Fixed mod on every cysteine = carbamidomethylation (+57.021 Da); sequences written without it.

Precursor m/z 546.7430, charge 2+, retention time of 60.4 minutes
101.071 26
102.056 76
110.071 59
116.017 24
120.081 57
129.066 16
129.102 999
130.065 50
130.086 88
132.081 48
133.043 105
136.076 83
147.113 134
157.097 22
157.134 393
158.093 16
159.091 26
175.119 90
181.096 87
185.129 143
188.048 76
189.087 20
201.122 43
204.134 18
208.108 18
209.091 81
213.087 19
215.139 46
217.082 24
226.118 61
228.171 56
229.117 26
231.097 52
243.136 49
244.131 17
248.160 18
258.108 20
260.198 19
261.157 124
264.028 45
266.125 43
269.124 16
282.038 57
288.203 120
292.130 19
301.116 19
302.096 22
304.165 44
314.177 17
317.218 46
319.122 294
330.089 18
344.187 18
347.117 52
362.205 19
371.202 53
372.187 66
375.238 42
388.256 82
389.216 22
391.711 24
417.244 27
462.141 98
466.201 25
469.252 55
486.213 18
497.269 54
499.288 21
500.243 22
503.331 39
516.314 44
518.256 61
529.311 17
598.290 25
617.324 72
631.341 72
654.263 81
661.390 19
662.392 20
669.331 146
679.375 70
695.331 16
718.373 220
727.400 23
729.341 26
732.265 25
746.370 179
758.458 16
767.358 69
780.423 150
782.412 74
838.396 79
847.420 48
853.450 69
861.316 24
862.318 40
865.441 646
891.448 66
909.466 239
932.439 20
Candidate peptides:
1) CWDLEQNK 99%
Mods: only the fixed ones; Chemical formula: C46H69N13O16S; Explained intensity: 34%; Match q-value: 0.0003; Observed mass: 1091.471 Da; Order not shown by the fragments: none
Matched peaks: {"147.113": "y1", "261.157": "y2", "389.216": "y3", "518.256": "y4", "631.341": "y5", "746.370": "y6", "932.439": "y7", "347.117": "b2", "462.141": "b3", "129.102": "y1-18", "130.086": "y1-17", "244.131": "y2-17", "371.202": "y3-18", "372.187": "y3-17", "500.243": "y4-18", "729.341": "y6-17", "133.043": "a1", "319.122": "a2", "101.071": "imm. Q", "102.056": "imm. E", "159.091": "imm. W"}

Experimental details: The proteins had been digested by trypsin. MS instrument: Q Exactive.